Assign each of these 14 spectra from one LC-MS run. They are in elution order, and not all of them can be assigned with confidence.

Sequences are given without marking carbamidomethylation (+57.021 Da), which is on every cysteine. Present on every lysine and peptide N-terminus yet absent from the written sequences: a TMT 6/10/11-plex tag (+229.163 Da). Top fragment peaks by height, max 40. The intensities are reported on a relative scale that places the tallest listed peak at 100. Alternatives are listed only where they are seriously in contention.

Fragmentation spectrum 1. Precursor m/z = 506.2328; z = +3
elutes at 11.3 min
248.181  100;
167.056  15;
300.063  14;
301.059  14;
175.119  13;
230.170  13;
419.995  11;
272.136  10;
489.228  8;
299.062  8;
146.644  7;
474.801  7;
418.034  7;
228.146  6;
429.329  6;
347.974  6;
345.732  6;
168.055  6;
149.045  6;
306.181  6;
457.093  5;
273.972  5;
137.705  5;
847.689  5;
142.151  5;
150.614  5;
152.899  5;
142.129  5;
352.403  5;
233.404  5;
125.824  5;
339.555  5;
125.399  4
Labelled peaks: no assignments
Peptide call: unassigned

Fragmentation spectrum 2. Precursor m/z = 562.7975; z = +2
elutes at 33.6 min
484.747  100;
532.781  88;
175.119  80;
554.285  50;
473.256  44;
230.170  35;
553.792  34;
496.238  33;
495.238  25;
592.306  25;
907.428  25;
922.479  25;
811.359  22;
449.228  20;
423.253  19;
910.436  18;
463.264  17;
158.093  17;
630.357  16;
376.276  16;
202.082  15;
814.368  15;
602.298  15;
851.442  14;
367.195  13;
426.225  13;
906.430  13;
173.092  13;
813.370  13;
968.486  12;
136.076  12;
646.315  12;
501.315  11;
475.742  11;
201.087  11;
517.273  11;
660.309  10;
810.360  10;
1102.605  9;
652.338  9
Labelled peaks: no assignments
Peptide call: unidentified

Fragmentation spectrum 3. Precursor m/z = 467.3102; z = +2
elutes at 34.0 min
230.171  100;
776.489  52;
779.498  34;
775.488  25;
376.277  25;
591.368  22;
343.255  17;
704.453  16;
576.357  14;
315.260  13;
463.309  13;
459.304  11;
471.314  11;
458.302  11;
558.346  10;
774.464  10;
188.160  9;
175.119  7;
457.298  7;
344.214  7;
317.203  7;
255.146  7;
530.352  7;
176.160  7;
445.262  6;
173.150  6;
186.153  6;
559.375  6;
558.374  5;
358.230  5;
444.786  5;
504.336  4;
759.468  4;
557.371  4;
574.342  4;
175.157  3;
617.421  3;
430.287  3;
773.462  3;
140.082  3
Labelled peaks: no assignments
Peptide call: unknown

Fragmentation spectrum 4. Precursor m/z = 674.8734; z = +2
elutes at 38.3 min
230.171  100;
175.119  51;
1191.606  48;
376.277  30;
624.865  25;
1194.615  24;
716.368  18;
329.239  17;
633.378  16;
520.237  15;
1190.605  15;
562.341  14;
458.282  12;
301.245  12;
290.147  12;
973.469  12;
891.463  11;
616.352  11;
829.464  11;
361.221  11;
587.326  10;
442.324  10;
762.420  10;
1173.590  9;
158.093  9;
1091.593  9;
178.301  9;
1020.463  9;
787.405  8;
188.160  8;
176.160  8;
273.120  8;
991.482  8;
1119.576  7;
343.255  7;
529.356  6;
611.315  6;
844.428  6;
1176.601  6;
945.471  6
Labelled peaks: no assignments
Peptide call: no reliable match

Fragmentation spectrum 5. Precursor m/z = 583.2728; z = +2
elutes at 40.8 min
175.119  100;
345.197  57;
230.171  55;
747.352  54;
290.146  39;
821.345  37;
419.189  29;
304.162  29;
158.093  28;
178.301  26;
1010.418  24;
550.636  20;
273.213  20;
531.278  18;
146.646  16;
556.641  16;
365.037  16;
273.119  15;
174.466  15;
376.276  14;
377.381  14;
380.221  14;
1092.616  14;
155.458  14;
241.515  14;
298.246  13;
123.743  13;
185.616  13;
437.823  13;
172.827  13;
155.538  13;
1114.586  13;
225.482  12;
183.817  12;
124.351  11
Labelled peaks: 158.093 -> y1-NH3 | 175.119 -> y1 | 230.171 -> intact tag | 273.119 -> y2-NH3 | 290.146 -> y2 | 345.197 -> b1 | 419.189 -> y3 | 531.278 -> b2 | 747.352 -> b4 | 821.345 -> y6
Peptide call: DWTDEDR [85%]
Elemental formula: C46[13C]4H73N12[15N]O19
Share of listed intensity explained: 52%
Bond coverage: 5 of 6

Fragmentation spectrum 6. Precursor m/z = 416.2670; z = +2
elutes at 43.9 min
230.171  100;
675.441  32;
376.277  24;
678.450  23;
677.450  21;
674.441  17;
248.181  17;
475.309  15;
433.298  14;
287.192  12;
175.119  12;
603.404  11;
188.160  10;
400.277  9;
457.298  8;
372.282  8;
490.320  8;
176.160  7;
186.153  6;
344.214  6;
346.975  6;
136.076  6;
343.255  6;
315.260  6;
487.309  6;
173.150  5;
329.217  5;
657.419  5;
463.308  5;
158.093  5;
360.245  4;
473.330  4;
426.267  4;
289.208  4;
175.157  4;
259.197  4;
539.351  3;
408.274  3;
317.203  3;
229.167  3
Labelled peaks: no assignments
Peptide call: no confident match

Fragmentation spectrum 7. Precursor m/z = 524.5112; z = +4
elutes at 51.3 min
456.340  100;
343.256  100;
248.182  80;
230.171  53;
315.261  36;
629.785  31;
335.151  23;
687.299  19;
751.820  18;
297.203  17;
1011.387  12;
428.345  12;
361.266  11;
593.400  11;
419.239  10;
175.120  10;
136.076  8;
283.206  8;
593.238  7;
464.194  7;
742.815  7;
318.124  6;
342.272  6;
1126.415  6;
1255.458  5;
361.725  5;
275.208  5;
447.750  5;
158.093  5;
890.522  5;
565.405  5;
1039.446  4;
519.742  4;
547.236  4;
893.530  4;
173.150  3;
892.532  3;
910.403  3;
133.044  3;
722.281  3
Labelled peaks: no assignments
Peptide call: no confident match

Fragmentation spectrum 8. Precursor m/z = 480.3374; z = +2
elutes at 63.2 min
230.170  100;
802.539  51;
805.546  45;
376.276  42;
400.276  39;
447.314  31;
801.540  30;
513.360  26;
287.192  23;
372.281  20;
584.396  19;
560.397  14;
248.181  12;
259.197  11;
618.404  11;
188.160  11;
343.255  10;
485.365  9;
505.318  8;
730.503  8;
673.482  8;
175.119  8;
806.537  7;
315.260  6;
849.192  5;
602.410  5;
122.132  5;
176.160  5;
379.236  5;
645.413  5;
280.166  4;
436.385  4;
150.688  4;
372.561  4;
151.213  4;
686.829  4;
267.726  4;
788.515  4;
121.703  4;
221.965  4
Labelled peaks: no assignments
Peptide call: not identified

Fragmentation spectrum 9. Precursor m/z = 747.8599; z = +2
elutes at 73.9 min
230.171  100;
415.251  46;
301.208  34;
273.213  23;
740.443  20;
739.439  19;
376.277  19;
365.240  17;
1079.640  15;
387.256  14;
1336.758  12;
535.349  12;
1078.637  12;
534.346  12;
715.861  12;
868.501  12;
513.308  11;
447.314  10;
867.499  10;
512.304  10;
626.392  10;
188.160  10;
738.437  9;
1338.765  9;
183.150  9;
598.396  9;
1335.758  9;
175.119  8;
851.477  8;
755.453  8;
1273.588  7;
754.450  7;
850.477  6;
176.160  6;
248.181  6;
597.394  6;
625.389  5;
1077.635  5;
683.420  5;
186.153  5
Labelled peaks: no assignments
Peptide call: unknown

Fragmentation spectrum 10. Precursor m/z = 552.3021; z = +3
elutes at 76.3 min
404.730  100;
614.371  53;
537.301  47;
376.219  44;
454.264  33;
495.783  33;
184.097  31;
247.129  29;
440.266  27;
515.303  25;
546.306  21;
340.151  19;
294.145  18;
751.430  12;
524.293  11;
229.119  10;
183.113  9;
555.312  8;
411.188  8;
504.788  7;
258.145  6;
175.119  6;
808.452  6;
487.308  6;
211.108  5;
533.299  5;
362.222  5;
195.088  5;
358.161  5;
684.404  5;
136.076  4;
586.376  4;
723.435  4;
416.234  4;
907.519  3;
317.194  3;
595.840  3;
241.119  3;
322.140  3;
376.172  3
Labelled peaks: no assignments
Peptide call: no confident match

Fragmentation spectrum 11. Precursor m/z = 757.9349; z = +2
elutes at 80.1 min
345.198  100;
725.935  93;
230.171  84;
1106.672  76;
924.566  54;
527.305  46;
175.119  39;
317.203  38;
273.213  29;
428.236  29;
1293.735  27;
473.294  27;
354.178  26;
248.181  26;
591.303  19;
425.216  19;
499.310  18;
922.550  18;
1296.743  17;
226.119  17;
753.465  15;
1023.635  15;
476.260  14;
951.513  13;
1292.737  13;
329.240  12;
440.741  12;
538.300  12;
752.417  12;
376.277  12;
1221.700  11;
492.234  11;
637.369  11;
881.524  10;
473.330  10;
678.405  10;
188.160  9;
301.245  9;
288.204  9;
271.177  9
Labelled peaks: no assignments
Peptide call: none found

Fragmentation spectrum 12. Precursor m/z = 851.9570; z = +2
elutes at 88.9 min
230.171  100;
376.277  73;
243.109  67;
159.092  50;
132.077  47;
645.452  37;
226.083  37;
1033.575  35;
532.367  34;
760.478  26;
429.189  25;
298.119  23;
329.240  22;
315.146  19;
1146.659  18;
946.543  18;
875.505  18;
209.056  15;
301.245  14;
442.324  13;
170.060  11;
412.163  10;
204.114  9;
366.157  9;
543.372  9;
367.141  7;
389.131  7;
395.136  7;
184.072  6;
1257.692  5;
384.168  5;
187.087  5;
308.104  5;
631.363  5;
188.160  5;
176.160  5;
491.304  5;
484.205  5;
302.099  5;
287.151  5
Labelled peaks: no assignments
Peptide call: no reliable match

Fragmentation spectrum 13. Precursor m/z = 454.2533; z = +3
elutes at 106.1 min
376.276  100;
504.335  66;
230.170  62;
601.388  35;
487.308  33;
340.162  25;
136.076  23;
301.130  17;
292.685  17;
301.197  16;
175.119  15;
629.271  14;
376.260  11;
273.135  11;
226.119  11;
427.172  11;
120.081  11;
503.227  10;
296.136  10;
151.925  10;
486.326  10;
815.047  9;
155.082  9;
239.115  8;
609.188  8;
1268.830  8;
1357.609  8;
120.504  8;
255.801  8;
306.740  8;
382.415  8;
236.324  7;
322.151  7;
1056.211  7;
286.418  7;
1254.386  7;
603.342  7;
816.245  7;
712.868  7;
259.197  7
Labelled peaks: no assignments
Peptide call: no peptide assigned

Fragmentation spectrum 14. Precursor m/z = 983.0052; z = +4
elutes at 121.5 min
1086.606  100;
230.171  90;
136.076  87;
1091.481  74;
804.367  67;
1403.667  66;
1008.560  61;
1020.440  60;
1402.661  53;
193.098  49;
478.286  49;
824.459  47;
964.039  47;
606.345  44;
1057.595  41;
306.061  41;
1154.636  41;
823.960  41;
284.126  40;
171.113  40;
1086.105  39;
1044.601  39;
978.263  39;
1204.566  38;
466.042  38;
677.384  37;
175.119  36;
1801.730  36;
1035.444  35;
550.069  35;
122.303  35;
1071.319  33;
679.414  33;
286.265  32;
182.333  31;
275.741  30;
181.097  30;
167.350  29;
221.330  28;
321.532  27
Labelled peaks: no assignments
Peptide call: not identified

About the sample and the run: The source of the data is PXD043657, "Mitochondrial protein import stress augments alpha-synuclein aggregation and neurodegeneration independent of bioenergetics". The analysed material came from Mus musculus. Experimental condition: material: spinal cord, Triton X-100 insoluble fraction; extract: 0.5% Triton X-100 insoluble fraction. The digest was prepared with trypsin. The measurements were made on Orbitrap Fusion Lumos.